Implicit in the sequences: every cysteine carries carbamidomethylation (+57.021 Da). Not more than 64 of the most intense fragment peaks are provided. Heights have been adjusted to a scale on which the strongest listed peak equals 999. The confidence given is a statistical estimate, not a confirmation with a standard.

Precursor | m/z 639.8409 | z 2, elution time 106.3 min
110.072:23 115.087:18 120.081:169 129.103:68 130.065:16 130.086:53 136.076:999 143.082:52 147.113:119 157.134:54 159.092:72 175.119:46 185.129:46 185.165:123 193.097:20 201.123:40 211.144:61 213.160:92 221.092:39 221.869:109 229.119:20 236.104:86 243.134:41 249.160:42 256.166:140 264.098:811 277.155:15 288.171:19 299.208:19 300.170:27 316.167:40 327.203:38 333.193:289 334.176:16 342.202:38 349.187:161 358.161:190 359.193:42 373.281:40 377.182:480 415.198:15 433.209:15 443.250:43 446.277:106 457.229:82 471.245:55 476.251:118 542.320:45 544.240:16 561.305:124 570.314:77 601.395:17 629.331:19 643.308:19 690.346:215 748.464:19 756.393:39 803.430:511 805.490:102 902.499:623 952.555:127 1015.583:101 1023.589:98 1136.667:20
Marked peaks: y1-H2O = 129.103; y1-NH3 = 130.086; immonium Y = 136.076; y1 = 147.113; immonium W = 159.092; internal IV-CO = 185.165; internal DL-CO = 201.123; internal IV = 213.160; internal DL = 229.119; a2 = 236.104; internal IE = 243.134; internal YI-CO = 249.160; b2 = 264.098; internal YI = 277.155; internal LW = 300.170; y2-NH3 = 316.167; y2 = 333.193; internal VIE = 342.202; a3 = 349.187; internal IED = 358.161; b3 = 377.182; internal DLW = 415.198; y3 = 446.277; internal VIED = 457.229; internal IEDL = 471.245; b4 = 476.251; internal EDLW = 544.240; y4 = 561.305; y5 = 690.346; y6 = 803.430; y7 = 902.499; y8 = 1015.583
Best match: (carb)-GYIVIEDLWK
Conf.: 99%
Elemental formula: C61H91N13O17
Backbone bonds with an ion: 8 of 9
From protein: MICOS complex subunit MIC26 (APOO, Q9BUR5)
Species: Homo sapiens
Observed mass: 1277.667 Da
Order not fixed by the main ion series: G1-Y2

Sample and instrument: Source organism: Homo sapiens. Experimental condition: material: kidney tissue; method: LC-MS/MS, Q Exactive HF. The peptides result from digestion with trypsin. The experiment used HCD for fragmentation.